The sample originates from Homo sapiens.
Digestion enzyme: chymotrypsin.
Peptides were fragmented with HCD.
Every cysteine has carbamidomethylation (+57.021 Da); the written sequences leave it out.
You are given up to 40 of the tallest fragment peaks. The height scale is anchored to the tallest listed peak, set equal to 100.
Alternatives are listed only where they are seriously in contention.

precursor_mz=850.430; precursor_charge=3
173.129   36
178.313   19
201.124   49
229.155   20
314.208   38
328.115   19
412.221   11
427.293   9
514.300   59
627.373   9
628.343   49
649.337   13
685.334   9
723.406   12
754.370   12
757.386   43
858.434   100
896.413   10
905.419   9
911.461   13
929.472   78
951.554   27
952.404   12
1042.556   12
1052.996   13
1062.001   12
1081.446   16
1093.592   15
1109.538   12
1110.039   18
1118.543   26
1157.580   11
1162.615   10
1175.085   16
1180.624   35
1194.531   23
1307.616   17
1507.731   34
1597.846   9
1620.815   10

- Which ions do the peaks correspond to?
  a2 (173.129) | b2 (201.124) | b3 (314.208) | int(PDD) (328.115) | b4 (427.293) | y4 (514.300) | b6 (627.373) | y5 (628.343) | y12++ (685.334) | b14++ (754.370) | y6 (757.386) | y7 (858.434) | y16-H2O++ (896.413) | y16++ (905.419) | y8-H2O (911.461) | y8 (929.472) | y9 (1042.556) | y19-H2O++ (1052.996) | y19++ (1062.001) | b10 (1093.592) | y20-H2O++ (1109.538) | y20-NH3++ (1110.039) | y20++ (1118.543) | y10 (1157.580) | b11-H2O (1162.615) | y21++ (1175.085) | b11 (1180.624) | b14 (1507.731) | b15 (1620.815)

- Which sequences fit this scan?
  {"SLIIEALHTDSPDDLATENPERL": "99%"}

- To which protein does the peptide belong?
  Delta-like protein 1 (DLL1, O00548), residues 121 to 143.

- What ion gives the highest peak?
  Assignment for m/z 858.434: y7, i.e. the last 7 residues (TENPERL), charge 1+.

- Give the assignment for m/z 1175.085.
  At m/z 1175.085: y21++, corresponding to the last 21 residues (IIEALHTDSPDDLATENPERL), charge 2+.